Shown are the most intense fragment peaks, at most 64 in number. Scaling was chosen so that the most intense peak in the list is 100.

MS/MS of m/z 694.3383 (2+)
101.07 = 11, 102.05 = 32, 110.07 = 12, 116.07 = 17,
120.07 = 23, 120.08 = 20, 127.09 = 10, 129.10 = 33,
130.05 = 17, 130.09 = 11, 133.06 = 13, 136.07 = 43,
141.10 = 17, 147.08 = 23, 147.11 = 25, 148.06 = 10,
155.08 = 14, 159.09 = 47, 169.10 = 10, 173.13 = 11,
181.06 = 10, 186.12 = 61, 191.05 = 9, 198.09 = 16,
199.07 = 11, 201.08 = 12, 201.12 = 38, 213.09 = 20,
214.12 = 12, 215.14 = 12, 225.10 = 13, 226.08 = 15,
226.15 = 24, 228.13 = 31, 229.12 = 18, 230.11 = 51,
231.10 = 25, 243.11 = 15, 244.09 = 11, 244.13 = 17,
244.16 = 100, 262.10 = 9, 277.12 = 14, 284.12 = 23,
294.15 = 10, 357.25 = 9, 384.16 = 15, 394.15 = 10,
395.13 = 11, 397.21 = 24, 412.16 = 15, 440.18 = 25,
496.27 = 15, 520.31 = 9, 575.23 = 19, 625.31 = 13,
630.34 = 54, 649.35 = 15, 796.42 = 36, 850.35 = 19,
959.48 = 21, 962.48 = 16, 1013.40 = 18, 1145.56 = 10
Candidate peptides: {"QNWYFEYLPK": "99%"}
Mods: none | Monoisotopic mass: 1386.6608 Da | Explained intensity: 44% | Backbone bonds with an ion: 8 of 9 | Organism: Blautia producta | Precursor neutral mass: 1386.662 Da | Residues whose order the peaks leave open: Q1-N2
Fragment ions: {"y2": 244.16, "immonium W": 159.09, "immonium Y": 136.07, "y6": 796.42, "y1-18": 129.10, "immonium E": 102.05, "y1": 147.11, "int(YFE)": 440.18, "y2-18": 226.15, "y7": 959.48, "immonium F": 120.08, "b6-18": 850.35, "b4-17": 575.23, "b7-18": 1013.40, "b3-17": 412.16, "y5": 649.35, "b2": 243.11, "b2-17": 226.08, "b2-18": 225.10, "a1": 101.07, "y1-17": 130.09, "y8": 1145.56, "y4": 520.31, "y3": 357.25}

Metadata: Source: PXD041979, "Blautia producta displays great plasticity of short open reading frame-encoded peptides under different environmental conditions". The sample was obtained from Blautia producta ATCC 27340 = DSM 2950. Sample details: strain: DSM 2950; genome: CP039126; material: cells; time: exponential phase; medium: YCFA; extract: low-molecular-weight fraction, basic depletion (ACN/TEAB). The enzyme used for digestion was trypsin. Precursor fragmentation: HCD.